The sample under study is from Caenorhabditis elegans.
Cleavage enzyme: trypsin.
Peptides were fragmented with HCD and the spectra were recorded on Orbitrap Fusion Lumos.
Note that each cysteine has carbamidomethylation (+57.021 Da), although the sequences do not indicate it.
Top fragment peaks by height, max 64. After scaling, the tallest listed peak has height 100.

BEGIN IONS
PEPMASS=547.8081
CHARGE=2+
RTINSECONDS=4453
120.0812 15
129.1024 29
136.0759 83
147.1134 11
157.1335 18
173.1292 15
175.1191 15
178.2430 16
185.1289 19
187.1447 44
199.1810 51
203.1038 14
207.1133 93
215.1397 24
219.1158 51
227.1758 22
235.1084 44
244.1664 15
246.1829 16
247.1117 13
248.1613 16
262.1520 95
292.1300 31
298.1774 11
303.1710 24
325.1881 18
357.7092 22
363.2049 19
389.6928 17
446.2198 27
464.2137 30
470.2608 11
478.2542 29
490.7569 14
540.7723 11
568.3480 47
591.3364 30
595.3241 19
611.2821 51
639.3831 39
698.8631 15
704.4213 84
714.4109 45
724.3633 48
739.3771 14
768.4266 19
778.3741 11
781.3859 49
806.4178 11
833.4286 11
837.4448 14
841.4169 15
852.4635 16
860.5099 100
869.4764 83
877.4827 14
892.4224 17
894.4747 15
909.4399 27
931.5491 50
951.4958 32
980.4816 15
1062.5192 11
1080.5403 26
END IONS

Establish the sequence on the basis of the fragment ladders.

The neutral mass calculated from the precursor m/z 547.8081 and charge 2+ is 1093.602 Da.

The y ladder begins at 19.018 (water plus a proton) and is read from the C-terminus:
y1 147.1134: +128.0956 = K
y2 248.1613: +101.0479 = T
y4 478.2542: +230.0929 = a gap, perhaps E + T, or M + V
y5 591.3364: +113.0822 = L/I
y6 704.4213: +113.0849 = L/I
y? 860.5099: +156.0886 = a gap, perhaps R, or G + V
y? 931.5491: +71.0392 = A
Intact peptide (MH+) less the final y ion: 163.06 = Y

The b ladder begins at 1.007 (a proton) and is read from the N-terminus:
b2 235.1084: +234.1011 = a gap, perhaps A + Y, or F + S, or H + P
b3 292.1300: +57.0216 = G

Between the cleavages of b 292.1300 and y 704.4213, by the precursor mass: 99.06 = V

That gives YAGVLL{230.0929}TK; these steps do not settle the rest. Any L could be I.

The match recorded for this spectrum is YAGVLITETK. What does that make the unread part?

Gap 230.0929 -> TE (230.090)
The whole peptide comes to 1093.602 Da, against 1093.602 measured.

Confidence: very strong
Matched peaks:
y1-H2O	129.1024
imm(Y)	136.0759
y1	147.1134
a2	207.1133
b2	235.1084
y2	248.1613
b3	292.1300
y4	478.2542
y5	591.3364
y6	704.4213
y8	860.5099
y9	931.5491